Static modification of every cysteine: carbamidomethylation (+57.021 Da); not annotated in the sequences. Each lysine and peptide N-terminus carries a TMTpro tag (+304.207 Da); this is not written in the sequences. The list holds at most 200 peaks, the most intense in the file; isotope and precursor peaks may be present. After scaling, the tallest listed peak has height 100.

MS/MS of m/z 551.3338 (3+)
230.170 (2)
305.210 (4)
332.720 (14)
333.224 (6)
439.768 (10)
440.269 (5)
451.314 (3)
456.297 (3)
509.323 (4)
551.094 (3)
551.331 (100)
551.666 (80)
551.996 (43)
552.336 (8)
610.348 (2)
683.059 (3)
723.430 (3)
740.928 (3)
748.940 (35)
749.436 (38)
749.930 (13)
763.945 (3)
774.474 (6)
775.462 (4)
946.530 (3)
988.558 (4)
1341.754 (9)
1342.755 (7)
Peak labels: 451.31 = y1 +K, 332.72 = y3^2 +GR, 439.77 = y5^2 +VD, 988.56 = b6, 551.33 = parent^3, 305.21 = intact tag, 333.22 = y3^2 isotope, 440.27 = y5^2 isotope, 551.67 = parent^3 isotope, 552.00 = parent^3 2nd isotope, 552.34 = parent^3 3rd isotope
Hits:
1. LQIDVDGRK, probable
Mods: only the fixed ones
Elemental formula: C60[13C]14H128N16[15N]4O21
Calculated mass: 1650.9914 Da
Error: -7.2 ppm
Share of listed intensity explained: 67%
Protein match: RNA cytosine C(5)-methyltransferase NSUN2 (NSUN2, Q08J23)
Location: 249-257
Order not shown by the fragments: L1-D4, V5-D6, G7-R8

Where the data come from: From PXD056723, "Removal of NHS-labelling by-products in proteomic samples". The study covers Homo sapiens and Bos taurus. Sample details: strain: Expi293; material: cell line tryptic peptides; treatment: Tris quench. Enzyme used for proteolysis: trypsin. Acquisition details: instrument Orbitrap Ascend, fragmentation HCD.